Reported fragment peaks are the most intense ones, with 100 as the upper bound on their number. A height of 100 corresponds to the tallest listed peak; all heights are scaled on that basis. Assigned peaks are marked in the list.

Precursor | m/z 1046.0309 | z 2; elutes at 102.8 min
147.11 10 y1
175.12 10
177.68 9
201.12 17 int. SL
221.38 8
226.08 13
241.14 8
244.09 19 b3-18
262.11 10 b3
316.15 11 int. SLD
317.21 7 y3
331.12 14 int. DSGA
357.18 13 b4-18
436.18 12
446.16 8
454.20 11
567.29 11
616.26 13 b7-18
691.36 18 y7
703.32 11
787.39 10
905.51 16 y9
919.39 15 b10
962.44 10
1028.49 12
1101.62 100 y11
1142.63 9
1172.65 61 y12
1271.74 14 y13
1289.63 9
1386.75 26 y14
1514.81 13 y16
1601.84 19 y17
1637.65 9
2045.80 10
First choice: SSSLDSGADVAPVTLGDTTAVK
P(correct): 99%
Chemical formula: C87H147N23O36
Monoisotopic mass: 2090.0379 Da
Precursor error: +4.5 ppm
Explained intensity: 70%
Protein match: Histone-lysine N-methyltransferase 2A (Kmt2a, P55200)
Neutral mass: 2090.047 Da
Residues whose order the peaks leave open: L4-D5, G7-A8, P12-V13, T14-L15, G16-T19, A20-V21

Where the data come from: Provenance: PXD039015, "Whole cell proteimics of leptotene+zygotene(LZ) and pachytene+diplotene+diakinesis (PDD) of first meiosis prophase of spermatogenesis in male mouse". The biological source of the sample is Mus musculus. The protease here was trypsin. The peptide ions were fragmented by HCD; the mass spectrometer was Q Exactive Plus.